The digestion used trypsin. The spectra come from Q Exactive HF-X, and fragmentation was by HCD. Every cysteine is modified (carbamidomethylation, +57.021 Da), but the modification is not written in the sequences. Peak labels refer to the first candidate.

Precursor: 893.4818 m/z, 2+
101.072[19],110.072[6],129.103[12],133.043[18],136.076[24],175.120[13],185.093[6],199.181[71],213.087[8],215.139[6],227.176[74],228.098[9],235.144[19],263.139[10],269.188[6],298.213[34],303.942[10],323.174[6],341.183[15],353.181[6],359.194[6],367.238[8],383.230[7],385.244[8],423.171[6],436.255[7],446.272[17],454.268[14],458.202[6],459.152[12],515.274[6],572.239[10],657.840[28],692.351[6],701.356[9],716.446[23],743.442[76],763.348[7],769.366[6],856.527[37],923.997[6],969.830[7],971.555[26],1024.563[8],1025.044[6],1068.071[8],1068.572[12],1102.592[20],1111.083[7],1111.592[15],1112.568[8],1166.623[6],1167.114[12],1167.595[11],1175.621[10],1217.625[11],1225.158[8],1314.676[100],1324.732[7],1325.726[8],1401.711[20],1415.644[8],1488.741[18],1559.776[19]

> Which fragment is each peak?
175.12 is y1, 446.27 is y4, 743.44 is y7, 856.53 is y8, 971.56 is y9, 1102.59 is y10, 1217.63 is y11, 1314.68 is y12, 657.84 is y12 2+, 1401.71 is y13, 701.36 is y13 2+, 1488.74 is y14, 1559.78 is y15, 227.18 is b2, 298.21 is b3, 385.24 is b4, 692.35 is y13-H2O 2+, 367.24 is b4-H2O, 454.27 is b5-H2O, 199.18 is a2, 185.09 is int(SP), 213.09 is int(PD), 359.19 is int(IASS), 459.15 is int(PDMD), 572.24 is int(PDMDL)

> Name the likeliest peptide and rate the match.
IIASSPDMDLPTVSALR (prob. 0.90)

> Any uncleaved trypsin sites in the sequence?
None present.

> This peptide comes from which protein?
Pyrroline-5-carboxylate reductase 2 (Pycr2, Q922Q4), residues 30 to 46.

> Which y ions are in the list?
y1, y4, y7, y8, y9, y10, y11, y12, y13, y14 and y15.

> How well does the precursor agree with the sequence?
The mass error is +8.3 ppm, as the calculated m/z is 893.4744.